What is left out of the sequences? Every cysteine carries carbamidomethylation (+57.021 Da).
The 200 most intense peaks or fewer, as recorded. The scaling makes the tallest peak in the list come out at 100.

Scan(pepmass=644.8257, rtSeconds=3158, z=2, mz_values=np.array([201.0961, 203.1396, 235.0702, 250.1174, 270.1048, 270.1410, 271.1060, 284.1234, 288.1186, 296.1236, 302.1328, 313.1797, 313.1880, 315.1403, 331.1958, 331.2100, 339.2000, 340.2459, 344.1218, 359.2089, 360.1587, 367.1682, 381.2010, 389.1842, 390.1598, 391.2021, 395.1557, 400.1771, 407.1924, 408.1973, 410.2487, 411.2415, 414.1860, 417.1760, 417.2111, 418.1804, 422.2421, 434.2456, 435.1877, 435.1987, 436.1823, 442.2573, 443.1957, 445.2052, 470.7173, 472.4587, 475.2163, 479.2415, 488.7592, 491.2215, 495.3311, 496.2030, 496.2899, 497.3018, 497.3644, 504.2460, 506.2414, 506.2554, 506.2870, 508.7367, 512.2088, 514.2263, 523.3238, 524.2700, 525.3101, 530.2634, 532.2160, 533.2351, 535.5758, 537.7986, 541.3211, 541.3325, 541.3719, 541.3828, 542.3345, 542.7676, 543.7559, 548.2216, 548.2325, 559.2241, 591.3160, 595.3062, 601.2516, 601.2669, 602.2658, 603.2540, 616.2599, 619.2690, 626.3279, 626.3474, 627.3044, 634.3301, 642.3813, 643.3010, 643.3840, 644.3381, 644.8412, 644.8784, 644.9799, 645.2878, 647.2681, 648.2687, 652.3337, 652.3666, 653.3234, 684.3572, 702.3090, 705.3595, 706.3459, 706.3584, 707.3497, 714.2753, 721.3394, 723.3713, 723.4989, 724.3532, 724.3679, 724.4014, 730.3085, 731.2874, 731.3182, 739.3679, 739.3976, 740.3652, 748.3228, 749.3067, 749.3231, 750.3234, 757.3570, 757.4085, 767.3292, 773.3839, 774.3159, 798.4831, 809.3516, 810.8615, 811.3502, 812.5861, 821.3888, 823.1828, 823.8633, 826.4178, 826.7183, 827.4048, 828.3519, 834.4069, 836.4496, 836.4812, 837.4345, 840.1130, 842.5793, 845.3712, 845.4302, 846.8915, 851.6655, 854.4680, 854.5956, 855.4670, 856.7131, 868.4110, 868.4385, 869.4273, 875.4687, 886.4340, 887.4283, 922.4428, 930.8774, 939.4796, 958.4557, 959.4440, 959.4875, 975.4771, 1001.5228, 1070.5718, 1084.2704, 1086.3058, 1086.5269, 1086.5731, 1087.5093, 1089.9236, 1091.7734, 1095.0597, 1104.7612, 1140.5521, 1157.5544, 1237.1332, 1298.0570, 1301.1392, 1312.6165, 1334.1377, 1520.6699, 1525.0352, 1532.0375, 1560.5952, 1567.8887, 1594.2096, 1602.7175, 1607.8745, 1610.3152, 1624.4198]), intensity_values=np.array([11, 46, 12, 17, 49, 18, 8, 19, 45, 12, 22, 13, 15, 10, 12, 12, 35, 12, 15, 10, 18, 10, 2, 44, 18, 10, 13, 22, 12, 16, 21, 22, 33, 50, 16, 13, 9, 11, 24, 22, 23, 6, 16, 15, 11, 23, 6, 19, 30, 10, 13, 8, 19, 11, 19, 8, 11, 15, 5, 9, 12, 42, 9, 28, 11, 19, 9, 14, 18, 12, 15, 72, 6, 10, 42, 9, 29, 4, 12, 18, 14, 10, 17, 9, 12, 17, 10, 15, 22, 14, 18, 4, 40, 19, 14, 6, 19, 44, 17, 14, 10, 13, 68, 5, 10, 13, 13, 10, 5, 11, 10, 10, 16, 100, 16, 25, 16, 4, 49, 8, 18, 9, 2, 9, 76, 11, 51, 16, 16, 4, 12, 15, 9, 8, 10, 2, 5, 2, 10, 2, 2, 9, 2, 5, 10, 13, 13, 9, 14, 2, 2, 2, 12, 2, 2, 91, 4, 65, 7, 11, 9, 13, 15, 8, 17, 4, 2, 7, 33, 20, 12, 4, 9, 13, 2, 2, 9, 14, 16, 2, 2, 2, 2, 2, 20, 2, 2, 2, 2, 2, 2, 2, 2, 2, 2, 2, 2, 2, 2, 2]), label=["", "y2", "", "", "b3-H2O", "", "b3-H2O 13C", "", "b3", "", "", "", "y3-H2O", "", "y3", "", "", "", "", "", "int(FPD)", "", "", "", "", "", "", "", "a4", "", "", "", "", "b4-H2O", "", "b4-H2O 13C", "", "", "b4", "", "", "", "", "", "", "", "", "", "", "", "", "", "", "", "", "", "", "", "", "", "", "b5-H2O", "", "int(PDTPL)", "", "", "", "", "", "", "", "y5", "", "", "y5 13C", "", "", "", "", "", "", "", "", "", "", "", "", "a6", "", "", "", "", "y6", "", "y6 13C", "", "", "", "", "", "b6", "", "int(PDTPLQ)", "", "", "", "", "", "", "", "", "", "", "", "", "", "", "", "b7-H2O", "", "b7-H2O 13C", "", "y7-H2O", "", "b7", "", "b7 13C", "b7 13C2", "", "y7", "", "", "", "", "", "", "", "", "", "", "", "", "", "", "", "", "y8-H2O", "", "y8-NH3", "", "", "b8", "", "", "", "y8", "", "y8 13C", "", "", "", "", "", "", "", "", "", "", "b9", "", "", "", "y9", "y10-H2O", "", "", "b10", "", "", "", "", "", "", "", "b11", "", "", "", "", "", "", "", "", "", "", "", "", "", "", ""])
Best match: AESFPDTPLQAL
Confidence: 99%
Formula: C58H89N13O20
Monoisotopic mass: 1287.6347 Da
Bond coverage: 9 of 11
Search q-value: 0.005
Observed mass: 1287.637 Da
Specificity: one end was not made by the enzyme

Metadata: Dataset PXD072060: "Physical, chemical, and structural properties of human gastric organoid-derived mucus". Species listed for the study: Homo sapiens and Sus scrofa domesticus. Digestion protease: trypsin. MS/MS acquired on Bruker Daltonics timsTOF series.